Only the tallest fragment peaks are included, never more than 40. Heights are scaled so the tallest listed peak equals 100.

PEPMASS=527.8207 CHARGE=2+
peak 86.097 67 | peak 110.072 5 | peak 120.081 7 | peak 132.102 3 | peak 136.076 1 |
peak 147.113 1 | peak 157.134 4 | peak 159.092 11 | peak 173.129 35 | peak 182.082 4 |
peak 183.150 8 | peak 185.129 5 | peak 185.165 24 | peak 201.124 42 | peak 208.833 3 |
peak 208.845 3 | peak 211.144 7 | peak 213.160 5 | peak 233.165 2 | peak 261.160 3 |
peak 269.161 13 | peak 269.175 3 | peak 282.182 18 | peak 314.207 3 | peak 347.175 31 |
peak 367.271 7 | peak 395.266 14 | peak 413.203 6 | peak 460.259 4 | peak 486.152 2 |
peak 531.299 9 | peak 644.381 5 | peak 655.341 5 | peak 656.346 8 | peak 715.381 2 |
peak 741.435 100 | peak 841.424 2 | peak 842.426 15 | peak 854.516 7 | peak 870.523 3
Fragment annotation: y1 +K at 147.11, y3 +PC at 347.18, y4 +L at 460.26, y5 +A at 531.30, y6 +L at 644.38, y7 +P at 741.44, y8 +I at 854.52, b2 +SI at 201.12, b3 +I at 314.21, a2 at 173.13, LA-CO internal at 157.13, IP-CO internal at 183.15, LA internal at 185.13, IP internal at 211.14, PLA internal at 282.18, IPLA internal at 395.27, immonium L/I at 86.10
Candidates, best first:
1. SIIPLALPCK (0.99)
Intensity explained: 73%; Backbone bonds with an ion: 7 of 9; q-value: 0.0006; Species: Homo sapiens; Observed mass: 1053.627 Da; Order taken from the database: S1-I2, P8-C9

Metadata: Sample origin: Homo sapiens. Recorded for this sample: material: ovarian tumor tissue; clinical group: high-grade serous ovarian carcinoma; extract: MHC class I immunoprecipitated peptides (W6/32). The peptides were not produced by a protease digestion step. Instrument | Q Exactive HF.